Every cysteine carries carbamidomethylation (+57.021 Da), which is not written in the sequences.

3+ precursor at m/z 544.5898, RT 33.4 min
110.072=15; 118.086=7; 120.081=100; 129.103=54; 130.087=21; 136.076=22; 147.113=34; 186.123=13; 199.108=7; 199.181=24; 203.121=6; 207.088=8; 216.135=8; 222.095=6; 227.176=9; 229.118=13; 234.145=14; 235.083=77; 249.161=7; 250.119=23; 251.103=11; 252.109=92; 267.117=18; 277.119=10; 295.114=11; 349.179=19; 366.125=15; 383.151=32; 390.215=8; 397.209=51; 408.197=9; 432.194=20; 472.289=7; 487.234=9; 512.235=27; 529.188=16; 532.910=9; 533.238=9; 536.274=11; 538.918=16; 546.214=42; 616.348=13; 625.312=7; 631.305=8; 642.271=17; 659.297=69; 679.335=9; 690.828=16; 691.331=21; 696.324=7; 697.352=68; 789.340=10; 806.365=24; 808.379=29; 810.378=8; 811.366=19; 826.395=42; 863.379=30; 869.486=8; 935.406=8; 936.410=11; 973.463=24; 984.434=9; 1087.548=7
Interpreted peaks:
y1 +K: 147.113
y2 +S: 234.145
y3 +Y: 397.209
y3 2+: 199.108
y4 +D: 512.235
y6 +GK: 697.352
y6 2+: 349.179
y7 +E: 826.395
y8 +F: 973.463
y8 2+: 487.234
y10 2+ +YL: 625.312
y11 2+ +M: 690.828
b2 +NH: 252.109
b3 +M: 383.151
b4 +Y: 546.214
b5 +L: 659.297
b6 +F: 806.365
b7 +E: 935.406
y1-H2O: 129.103
y1-NH3: 130.087
y2-H2O: 216.135
y6-H2O: 679.335
y7-H2O: 808.379
b2-NH3: 235.083
b3-NH3: 366.125
b4-NH3: 529.188
b5-NH3: 642.271
b6-NH3: 789.340
a5: 631.305
p-NH3 3+: 538.918
int GK: 186.123
int YS: 251.103
int MY-CO: 267.117
int FE: 277.119
int MY: 295.114
int MYL: 408.197
imm. H: 110.072
imm. F: 120.081
imm. Y: 136.076
y11 2+ isotope: 691.331
Proposed sequence: NHMYLFEGKDYSK
Confidence in the match: 99%
Modifications: none; Elemental formula: C74H106N18O22S; Theoretical neutral mass: 1630.7450 Da; Precursor error: +1.6 ppm; Backbone bonds with an ion: 10 of 12; Taxon: Homo sapiens; Order not shown by the fragments: N1-H2, G8-K9

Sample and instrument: Source organism: Homo sapiens. The digest was prepared with trypsin. The fragments were produced by HCD.